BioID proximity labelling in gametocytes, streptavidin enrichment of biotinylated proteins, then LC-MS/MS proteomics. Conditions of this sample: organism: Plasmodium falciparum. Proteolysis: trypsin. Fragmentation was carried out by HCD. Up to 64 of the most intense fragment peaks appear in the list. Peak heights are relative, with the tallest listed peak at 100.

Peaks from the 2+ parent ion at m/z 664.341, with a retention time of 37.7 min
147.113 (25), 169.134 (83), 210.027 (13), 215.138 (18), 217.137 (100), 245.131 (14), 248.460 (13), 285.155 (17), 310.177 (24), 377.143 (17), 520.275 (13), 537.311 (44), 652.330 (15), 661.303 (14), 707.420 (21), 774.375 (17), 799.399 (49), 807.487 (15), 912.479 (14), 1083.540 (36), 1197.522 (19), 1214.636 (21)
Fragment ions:
- 147.113: y1 +K
- 310.177: y2 +Y
- 537.311: y4 +NI
- 652.330: y5 +D
- 799.399: y6 +F
- 912.479: y7 +I
- 1083.540: y9 +NG
- 245.131: b2 +IM
- 520.275: y4-NH3
- 217.137: a2
- 285.155: internal-NGI
- 377.143: internal-FDN
Candidate: IMNGIFDNIYK
Est. probability: 99%
Alternatives: -
Modified residues: none; Molecular formula: C61H94N14O17S; Bonds covered: 7 of 10; Measured neutral mass: 1326.667 Da; Residues the ladder does not order: I1-M2, N3-G4, N8-I9